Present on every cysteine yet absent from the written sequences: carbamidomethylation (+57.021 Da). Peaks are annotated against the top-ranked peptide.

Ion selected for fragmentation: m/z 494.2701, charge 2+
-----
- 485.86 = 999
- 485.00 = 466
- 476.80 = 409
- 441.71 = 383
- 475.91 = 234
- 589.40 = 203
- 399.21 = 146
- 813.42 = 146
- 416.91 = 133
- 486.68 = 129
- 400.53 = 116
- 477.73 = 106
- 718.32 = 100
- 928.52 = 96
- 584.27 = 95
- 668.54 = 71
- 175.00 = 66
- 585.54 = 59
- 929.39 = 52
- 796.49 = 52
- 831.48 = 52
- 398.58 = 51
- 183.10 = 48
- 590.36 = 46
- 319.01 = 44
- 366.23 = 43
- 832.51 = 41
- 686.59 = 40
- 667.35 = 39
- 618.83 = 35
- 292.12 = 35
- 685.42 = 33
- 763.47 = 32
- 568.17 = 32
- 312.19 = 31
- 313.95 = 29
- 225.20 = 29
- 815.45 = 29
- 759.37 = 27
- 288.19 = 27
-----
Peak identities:
y1: 175.00
y5: 589.40
y6: 718.32
y7: 831.48
b3: 399.21
b5: 584.27
b6: 685.42
b7: 813.42
b6-H2O: 667.35
b7-NH3: 796.49
precursor-H2O^2: 485.00
y5 iso1: 590.36
Top candidate: RLEANTQR [confident, 99%]
Chemical formula: C39H70N16O14
Calculated mass: 986.5257 Da
Matched intensity: 30%
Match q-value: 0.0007
Source protein: Ribosomal protein S6 kinase alpha-4 (RPS6KA4, O75676)

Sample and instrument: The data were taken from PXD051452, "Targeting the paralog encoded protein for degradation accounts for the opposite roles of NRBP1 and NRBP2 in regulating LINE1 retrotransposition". Species: Homo sapiens. Conditions of this sample: strain: MCF-7; material: cells; extract: immunoprecipitate, in-gel trypsin digest. Protease for the digest: trypsin. Low-resolution MS/MS; allow 0.5 m/z on fragment masses.